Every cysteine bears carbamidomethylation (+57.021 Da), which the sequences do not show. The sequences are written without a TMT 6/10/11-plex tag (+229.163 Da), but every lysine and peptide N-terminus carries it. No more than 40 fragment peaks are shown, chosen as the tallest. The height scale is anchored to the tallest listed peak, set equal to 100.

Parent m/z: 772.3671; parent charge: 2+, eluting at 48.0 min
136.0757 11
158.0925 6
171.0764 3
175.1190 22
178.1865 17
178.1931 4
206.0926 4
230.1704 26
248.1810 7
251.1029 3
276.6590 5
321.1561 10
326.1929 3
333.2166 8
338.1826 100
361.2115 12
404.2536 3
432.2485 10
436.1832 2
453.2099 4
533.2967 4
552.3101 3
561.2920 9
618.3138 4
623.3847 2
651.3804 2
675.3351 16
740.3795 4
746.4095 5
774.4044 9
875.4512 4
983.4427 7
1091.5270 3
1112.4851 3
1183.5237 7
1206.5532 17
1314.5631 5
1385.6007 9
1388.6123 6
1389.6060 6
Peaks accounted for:
338.1826	y2
230.1704	cleaved tag
175.1190	y1
1206.5532	b10
675.3351	b5
361.2115	b1
136.0757	immonium Y
321.1561	y2-NH3
432.2485	b2
561.2920	b3
774.4044	b6
333.2166	a1
1183.5237	y11
983.4427	y9
158.0925	y1-NH3
746.4095	a6
453.2099	y3
618.3138	b4
875.4512	b7
533.2967	a3
1091.5270	b9
404.2536	a2
1112.4851	y10
436.1832	y3-NH3
Ranking:
1. MAEGGVTSEDYR (99%)
Modified residues: only the fixed ones | Theoretical neutral mass: 1542.7187 Da | Intensity explained: 78% | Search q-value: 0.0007 | Protein: Ataxin-3 (ATXN3, P54252) | Protein's organism: Homo sapiens | Measured neutral mass: 1542.720 Da

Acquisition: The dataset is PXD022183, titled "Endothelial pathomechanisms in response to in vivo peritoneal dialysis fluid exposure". The specimen is from Homo sapiens. Proteins were digested with trypsin. MS/MS on Q Exactive, fragmentation by HCD.